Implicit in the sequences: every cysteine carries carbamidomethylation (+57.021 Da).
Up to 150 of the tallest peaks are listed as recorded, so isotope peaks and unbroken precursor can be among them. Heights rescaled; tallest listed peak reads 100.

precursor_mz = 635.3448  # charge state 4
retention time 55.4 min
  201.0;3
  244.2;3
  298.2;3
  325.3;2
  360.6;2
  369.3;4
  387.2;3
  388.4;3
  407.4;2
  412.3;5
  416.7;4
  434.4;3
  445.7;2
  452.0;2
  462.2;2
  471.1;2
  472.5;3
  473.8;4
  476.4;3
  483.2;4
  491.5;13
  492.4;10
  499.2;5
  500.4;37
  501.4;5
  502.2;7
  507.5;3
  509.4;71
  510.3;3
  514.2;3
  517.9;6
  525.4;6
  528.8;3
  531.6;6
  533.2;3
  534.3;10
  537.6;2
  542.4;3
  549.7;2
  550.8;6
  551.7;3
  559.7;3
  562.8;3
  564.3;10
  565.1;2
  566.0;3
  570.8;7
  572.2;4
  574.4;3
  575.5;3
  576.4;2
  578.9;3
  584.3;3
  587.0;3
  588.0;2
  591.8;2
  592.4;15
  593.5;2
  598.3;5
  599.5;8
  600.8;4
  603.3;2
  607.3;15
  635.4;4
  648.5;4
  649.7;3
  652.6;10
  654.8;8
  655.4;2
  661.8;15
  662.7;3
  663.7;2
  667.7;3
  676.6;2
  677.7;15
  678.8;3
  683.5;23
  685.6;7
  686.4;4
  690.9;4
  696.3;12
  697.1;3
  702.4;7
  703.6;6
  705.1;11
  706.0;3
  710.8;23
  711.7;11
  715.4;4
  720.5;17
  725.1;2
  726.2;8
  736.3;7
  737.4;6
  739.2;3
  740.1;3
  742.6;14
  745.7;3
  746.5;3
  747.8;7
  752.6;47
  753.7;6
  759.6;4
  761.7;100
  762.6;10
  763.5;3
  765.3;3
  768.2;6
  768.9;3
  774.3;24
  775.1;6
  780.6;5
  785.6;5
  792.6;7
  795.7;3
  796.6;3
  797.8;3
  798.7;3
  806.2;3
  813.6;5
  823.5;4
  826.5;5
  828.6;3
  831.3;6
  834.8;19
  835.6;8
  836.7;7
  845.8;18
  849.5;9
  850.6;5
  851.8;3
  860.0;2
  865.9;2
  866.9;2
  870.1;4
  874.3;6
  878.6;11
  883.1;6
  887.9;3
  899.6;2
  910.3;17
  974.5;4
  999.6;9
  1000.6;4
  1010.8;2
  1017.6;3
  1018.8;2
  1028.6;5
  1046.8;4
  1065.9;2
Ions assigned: [(434.4, "y3"), (491.5, "y4"), (509.4, "y9^2+"), (564.3, "b17^3+"), (592.4, "y5"), (593.5, "y5 iso1"), (607.3, "b18^3+"), (683.5, "b20^3+"), (720.5, "y6"), (761.7, "b15^2+"), (845.8, "b17^2+"), (849.5, "y7"), (850.6, "y7 iso1"), (910.3, "b18^2+"), (999.6, "y9-H2O"), (1017.6, "y9"), (1018.8, "y9 iso1")]
Best candidate: SISAALEHKVSALLTPAEQTGTWK (prob. 99%)
Formula: C113H184N30O36 | Theoretical neutral mass: 2537.3490 Da | Backbone bonds with an ion: 6 of 23 | From protein: Apolipoprotein B-100 (APOB, P04114) | Protein positions: 1959-1982 | Organism: Homo sapiens | Residues the ladder does not order: S1-T15, P16-A17, T22-K24

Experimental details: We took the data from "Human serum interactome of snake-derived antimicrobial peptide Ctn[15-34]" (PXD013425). This one is from Homo sapiens. The enzyme used for digestion was trypsin. Instrument: LTQ Orbitrap Velos, CID. Fragment masses are of low resolution, good to about 0.5 m/z.